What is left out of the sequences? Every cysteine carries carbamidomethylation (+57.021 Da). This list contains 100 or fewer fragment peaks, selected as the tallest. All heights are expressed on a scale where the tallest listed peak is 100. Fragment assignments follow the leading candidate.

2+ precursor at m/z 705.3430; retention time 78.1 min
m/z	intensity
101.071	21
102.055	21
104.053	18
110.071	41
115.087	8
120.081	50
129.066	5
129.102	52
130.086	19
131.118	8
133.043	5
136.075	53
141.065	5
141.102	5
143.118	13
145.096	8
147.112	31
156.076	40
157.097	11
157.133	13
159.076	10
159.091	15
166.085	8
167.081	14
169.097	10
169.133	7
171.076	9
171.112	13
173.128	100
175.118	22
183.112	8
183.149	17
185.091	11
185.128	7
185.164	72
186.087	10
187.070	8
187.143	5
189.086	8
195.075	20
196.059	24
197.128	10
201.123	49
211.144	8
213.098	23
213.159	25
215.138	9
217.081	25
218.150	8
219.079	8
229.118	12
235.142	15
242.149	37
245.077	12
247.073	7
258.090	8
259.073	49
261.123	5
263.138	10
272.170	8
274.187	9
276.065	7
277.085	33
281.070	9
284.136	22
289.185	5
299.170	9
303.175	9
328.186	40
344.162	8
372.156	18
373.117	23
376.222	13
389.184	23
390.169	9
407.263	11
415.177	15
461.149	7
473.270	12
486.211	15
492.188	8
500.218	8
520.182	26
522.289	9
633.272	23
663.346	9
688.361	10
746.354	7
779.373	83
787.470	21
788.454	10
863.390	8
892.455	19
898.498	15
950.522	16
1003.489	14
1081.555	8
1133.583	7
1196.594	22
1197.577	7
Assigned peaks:
  147.112 y1 +K
  407.263 y3 +FL
  522.289 y4 +D
  779.373 y6 +PC
  892.455 y7 +I
  277.085 b2 +EM[+15.9949]
  390.169 b3 +I
  129.102 y1-H2O
  130.086 y1-NH3
  1003.489 y8-NH3
  259.073 b2-H2O
  372.156 b3-H2O
  500.218 b4-H2O
  102.055 a1
  373.117 internal-PCD
  389.184 internal-M[+15.9949]IQ
  520.182 internal-PCDF
  101.071 imm. Q
  104.053 imm. M
  120.081 imm. F
  133.043 imm. C(cam)
Putative peptide: EM[+15.9949]IQIPCDFLK
Certainty: 99%
Modifications: oxidation on M2
Backbone bonds with an ion: 7 of 10
Protein match: PseI/NeuA/B-like domain-containing protein (PANT1444_LOCUS19897, A0A7S0I2W6)
Residues: 123-133
Residues the ladder does not order: E1-M2, P6-C7, F9-L10

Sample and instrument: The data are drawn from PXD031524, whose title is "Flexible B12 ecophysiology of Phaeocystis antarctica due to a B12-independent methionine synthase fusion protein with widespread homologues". The sample analysed here came from Phaeocystis antarctica. The proteins had been digested by trypsin. The peptides were measured on Q Exactive.